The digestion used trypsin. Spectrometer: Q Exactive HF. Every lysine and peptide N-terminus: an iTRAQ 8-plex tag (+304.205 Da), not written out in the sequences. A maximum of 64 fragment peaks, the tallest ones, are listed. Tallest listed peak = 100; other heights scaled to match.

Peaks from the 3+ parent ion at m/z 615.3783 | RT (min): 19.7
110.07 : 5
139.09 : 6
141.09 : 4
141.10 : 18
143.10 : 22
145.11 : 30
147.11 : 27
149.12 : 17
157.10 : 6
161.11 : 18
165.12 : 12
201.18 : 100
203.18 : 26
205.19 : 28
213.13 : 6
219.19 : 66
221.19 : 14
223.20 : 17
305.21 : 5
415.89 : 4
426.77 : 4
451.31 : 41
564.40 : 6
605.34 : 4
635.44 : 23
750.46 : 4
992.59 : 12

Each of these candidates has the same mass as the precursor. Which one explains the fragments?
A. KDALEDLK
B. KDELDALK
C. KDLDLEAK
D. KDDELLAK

Option B: KDELDALK.

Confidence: 0.99
Fragment matches: 451.31 (y(1) +K), 564.40 (y(2) +L), 635.44 (y(3) +A), 750.46 (y(4) +D), 992.59 (y(6) +EL), 426.77 (b(2)^2 +KD), 605.34 (b(5)^2 +ELD), 305.21 (cleaved tag)